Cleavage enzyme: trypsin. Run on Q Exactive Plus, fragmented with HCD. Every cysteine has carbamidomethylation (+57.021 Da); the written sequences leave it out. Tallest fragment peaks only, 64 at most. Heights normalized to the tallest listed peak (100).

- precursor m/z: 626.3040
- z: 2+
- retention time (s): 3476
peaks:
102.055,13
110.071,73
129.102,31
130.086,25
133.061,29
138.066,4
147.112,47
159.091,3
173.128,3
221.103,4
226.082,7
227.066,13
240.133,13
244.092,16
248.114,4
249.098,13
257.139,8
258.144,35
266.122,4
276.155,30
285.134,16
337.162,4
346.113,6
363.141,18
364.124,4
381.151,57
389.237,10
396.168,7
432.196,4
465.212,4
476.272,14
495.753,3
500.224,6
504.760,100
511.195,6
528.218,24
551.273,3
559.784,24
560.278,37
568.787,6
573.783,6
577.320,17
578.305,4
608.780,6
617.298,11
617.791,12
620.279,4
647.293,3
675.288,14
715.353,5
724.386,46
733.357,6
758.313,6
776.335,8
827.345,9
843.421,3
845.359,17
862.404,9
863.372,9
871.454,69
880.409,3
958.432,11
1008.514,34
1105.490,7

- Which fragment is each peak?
  147.11 [y1] | 276.16 [y2] | 389.24 [y3] | 476.27 [y4] | 577.32 [y5] | 724.39 [y6] | 871.45 [y7] | 1008.51 [y8] | 504.76 [y8++] | 568.79 [y9++] | 244.09 [b2] | 381.15 [b3] | 528.22 [b4] | 675.29 [b5] | 776.34 [b6] | 863.37 [b7] | 1105.49 [b9] | 129.10 [y1-H2O] | 130.09 [y1-NH3] | 258.14 [y2-H2O] | 495.75 [y8-H2O++] | 559.78 [y9-H2O++] | 560.28 [y9-NH3++] | 226.08 [b2-H2O] | 227.07 [b2-NH3] | 363.14 [b3-H2O] | 364.12 [b3-NH3] | 511.20 [b4-NH3] | 845.36 [b7-H2O] | 958.43 [b8-H2O] | 500.22 [a4] | 647.29 [a5] | 617.30 [p-H2O++] | 617.79 [p-NH3++] | 257.14 [int HF-CO] | 266.12 [int QH] | 285.13 [int HF] | 102.06 [imm E] | 110.07 [imm H]

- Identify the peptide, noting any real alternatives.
  DQHFFTSIEK
Chance of being right: 0.99